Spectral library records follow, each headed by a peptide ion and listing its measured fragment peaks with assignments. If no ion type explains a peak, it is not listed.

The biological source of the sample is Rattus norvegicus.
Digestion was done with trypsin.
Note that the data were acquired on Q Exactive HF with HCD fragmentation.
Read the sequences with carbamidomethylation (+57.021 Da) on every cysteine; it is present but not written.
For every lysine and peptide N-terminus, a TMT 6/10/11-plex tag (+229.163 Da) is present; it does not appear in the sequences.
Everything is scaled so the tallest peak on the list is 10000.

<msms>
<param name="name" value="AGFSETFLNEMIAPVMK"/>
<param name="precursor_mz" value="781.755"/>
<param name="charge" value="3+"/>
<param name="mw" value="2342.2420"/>
<MZ>104.053 120.081 169.097 169.134 197.129 226.082 228.136 230.171 244.093 352.223 357.177 375.133 375.204 376.276 387.741 505.300 507.317 592.328 606.388 703.439 721.373 774.478 804.414 822.420 887.561 951.471 969.489 1018.602 1082.574 1196.611 1325.659 1456.700</MZ>
<abundance>651 2405 294 1187 862 694 581 1666 1749 1335 580 342 232 2673 385 304 3787 337 1051 10000 1091 4204 923 2069 1278 421 3301 477 2401 363 1379 867</abundance>
<ann>"imm(M)" "imm(F)" "internal AP" "internal PV-28" "internal PV" "internal NE-18" "internal LN" "tag ion" "internal NE" "y4^2+" "internal LNE" "internal NEM" "internal FLN" "y1" "y5^2+" "b3" "y2" "b4" "y3" "y4" "b5" "y5" "b6-18" "b6" "y6" "b7-18" "b7" "y7" "b8" "b9" "b10" "b11"</ann>
</msms>
Confidence in the match: very high

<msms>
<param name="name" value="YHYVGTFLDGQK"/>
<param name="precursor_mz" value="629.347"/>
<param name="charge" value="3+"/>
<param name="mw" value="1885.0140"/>
<MZ>110.072 120.081 136.076 230.171 347.182 376.276 396.713 425.228 466.745 475.751 504.338 530.294 561.357 676.384 693.353 789.466 792.429</MZ>
<abundance>858 1949 4375 10000 1986 3059 1040 1391 3911 1115 669 3286 3470 4073 1676 1343 887</abundance>
<ann>"imm(H)" "imm(F)" "imm(Y)" "tag ion" "b3^2+" "y1" "b4^2+" "b5^2+" "b6-18^2+" "b6^2+" "y2" "b2" "y3" "y4" "b3" "y5" "b4"</ann>
</msms>
Confidence in the match: very high